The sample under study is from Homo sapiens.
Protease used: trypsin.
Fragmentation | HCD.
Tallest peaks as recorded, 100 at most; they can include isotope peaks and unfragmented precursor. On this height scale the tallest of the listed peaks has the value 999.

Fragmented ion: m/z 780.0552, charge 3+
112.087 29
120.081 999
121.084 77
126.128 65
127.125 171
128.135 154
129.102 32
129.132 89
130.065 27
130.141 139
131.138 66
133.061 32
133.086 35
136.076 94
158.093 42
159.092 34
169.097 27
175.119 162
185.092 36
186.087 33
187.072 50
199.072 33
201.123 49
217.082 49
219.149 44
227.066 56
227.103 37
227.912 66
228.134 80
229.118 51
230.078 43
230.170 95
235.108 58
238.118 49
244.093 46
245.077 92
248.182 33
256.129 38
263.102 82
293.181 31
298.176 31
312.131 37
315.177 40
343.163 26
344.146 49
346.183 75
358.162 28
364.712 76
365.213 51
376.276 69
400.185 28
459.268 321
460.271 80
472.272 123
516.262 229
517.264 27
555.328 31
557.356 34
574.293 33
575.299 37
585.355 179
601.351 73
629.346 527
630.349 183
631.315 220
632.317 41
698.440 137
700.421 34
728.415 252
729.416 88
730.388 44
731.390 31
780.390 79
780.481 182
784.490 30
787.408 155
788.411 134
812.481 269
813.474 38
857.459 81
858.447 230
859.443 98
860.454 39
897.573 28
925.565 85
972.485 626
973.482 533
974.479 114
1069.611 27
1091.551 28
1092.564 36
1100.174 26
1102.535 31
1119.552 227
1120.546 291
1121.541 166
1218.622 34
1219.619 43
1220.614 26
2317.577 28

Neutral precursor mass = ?
Neutral mass = 3 × (m/z − 1.00728) = 2337.144 Da.

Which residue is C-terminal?
It is arginine (R).

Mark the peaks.
112.09: imm. R-NH3, 120.08: imm. F, 121.08: imm. F 13C, 126.13: tag reporter, 127.13: tag reporter, 128.14: tag reporter, 129.13: tag reporter, 130.14: tag reporter, 131.14: tag reporter, 158.09: y1-NH3, 175.12: y1, 187.07: DA internal, 201.12: VE-CO internal, 217.08: ED-CO internal, 227.07: ED-H2O internal, 228.13: NL internal, 229.12: VE internal, 230.17: cleaved tag, 235.11: DF-CO internal, 244.09: DAG internal, 245.08: ED internal, 263.10: DF internal, 343.16: DAGV internal, 344.15: VED internal, 346.18: y3, 400.19: DIGN internal, 459.27: y4, 460.27: y4 13C, 516.26: b3, 517.26: b3 13C, 574.29: y5, 601.35: a4, 629.35: b4, 630.35: b4 13C, 631.32: y6, 632.32: y6 13C, 700.42: a5, 728.42: b5, 729.42: b5 13C, 730.39: y7, 731.39: y7 13C, 787.41: y8, 788.41: y8 13C, 857.46: b6, 858.45: y9, 859.44: y9 13C, 860.45: y9 13C2, 972.49: b7, 973.48: b7 13C, 974.48: b7 13C2, 1102.54: b8-NH3, 1119.55: b8, 1120.55: y11, 1121.54: y11 13C, 1218.62: b9, 1219.62: y12, 1220.61: y12 13C

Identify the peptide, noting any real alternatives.
(tmt)-DGNLVEDFVFDAGVGDIGNR (prob. 0.99)